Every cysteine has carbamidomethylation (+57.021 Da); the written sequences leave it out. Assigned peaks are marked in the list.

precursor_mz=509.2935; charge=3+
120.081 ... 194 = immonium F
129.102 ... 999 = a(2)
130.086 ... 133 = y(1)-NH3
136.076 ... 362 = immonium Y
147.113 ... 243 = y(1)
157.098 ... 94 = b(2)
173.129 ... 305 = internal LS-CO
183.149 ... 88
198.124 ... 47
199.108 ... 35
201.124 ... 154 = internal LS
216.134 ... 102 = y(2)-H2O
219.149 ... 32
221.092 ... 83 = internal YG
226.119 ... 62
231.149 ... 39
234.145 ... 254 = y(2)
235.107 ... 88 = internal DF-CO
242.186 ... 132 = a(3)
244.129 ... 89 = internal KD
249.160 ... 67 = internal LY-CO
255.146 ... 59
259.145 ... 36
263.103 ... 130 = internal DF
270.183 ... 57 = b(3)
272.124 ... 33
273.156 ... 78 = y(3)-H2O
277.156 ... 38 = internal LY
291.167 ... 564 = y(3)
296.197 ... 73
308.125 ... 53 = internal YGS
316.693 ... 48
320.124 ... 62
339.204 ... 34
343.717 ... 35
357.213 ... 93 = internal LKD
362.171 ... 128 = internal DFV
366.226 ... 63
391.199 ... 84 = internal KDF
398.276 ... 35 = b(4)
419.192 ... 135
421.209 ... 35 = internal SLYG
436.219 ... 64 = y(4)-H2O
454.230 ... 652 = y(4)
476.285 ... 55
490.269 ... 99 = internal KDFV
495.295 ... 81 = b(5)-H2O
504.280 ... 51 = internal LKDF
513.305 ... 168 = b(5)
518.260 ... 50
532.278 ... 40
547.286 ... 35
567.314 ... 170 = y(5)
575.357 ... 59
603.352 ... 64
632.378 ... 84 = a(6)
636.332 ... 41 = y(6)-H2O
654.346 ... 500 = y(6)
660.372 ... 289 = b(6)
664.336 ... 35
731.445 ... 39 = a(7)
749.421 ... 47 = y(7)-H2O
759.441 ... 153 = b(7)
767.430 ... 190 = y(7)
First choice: GVLKDFVLSLYGSK, 99%
Intensity explained: 86%; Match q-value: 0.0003; From protein: TldD/PmbA family protein (TDE_1292, Q73N63); Organism: Treponema denticola; Order taken from the database: G1-V2

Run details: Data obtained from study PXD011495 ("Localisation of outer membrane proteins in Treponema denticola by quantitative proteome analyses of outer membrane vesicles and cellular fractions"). Species of origin: Treponema denticola ATCC 35405. The sample: strain: ATCC 35405. Peptides were produced with trypsin as the protease. Data were collected with HCD fragmentation on Q Exactive.